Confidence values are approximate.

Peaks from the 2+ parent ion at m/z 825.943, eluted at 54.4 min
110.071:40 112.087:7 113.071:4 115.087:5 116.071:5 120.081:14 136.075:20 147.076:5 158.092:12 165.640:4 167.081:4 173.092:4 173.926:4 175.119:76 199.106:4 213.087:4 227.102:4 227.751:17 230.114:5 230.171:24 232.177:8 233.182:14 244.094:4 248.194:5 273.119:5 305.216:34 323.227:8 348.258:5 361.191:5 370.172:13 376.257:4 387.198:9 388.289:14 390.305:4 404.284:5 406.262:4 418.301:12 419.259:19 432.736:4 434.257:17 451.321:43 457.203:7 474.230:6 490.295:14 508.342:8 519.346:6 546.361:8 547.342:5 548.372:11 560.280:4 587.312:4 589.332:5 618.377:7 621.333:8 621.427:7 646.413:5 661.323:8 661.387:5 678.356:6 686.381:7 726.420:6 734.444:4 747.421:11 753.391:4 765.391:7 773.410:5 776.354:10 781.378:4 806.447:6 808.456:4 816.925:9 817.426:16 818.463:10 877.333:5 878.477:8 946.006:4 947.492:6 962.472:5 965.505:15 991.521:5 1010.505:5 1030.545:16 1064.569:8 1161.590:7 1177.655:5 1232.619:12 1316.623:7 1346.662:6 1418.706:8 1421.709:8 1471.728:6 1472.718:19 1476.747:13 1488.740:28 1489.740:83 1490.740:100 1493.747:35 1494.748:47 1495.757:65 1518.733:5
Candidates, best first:
1) (+304.21)-NAMGSLSVLSPDR (0.99)
Modifications: a TMTpro tag on the N-terminus | Chemical formula: C63[13C]7H120N18[15N]2O23S | Calculated mass: 1649.8731 Da | Cleavages seen: 11 of 12 | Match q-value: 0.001 | Observed mass: 1649.871 Da | Termini: one end was not made by the enzyme | Order taken from the database: P11-D12
Fragment ions: 112.087 Imm-R-NH3; 158.092 y1-NH3; 175.119 y1; 273.119 y2-NH3; 305.216 cleaved tag; 370.172 y3-NH3; 387.198 y3; 419.259 b1; 457.203 y4-NH3; 474.230 y4; 490.295 b2; 587.312 y5; 621.333 b3; 661.323 b4-NH3; 678.356 b4; 686.381 y6; 765.391 b5; 773.410 y7; 817.426 precursor-NH3 2+; 878.477 b6; 947.492 b7-H2O; 965.505 b7; 1030.545 y10; 1064.569 b8; 1161.590 y11; 1177.655 b9; 1232.619 y12

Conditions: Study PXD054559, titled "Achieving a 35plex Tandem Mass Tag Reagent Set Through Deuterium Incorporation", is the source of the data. The sample was obtained from Homo sapiens. The sample: material: cells. Enzyme used for proteolysis: trypsin. Precursors were fragmented using HCD.